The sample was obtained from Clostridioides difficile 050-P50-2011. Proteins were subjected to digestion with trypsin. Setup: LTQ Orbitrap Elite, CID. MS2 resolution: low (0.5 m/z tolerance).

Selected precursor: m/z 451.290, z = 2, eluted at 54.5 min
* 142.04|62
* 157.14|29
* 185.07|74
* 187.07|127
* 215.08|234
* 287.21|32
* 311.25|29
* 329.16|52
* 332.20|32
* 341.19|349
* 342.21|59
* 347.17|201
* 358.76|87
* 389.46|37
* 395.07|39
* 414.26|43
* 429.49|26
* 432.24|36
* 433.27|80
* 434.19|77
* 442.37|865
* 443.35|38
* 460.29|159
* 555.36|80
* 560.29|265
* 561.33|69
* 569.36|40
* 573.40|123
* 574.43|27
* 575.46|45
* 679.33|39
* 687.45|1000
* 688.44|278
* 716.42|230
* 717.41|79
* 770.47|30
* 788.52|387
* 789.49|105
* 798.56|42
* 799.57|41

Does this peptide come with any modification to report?
No.

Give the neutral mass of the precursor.
Taking the proton mass 1.00728 off the m/z and then multiplying by 2 gives 900.565 Da.

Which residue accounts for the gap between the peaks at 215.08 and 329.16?
They sit 114.08 apart, and that matches asparagine (N) (residue mass 114.04).

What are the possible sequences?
{"ITNLLSLK": "confident"}

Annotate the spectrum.
a2+ = 187.07, b2+ = 215.08, y5++ = 287.21, b3-H2O+ = 311.25, b3+ = 329.16, y3+ = 347.17, a4+ = 414.26, p-H2O++ = 442.37, y4+ = 460.29, y5+ = 573.40, y5+ M+1 = 574.43, y6+ = 687.45, y6+ M+1 = 688.44, y7-H2O+ = 770.47, y7+ = 788.52, y7+ M+1 = 789.49

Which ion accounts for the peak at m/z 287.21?
The peak at m/z 287.21 is the ion y5++, which here means the last 5 residues (LLSLK), charge 2+.

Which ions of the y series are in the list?
y3, y4, y5, y6 and y7.

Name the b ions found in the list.
b2 and b3.

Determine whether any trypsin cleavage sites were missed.
No missed cleavages.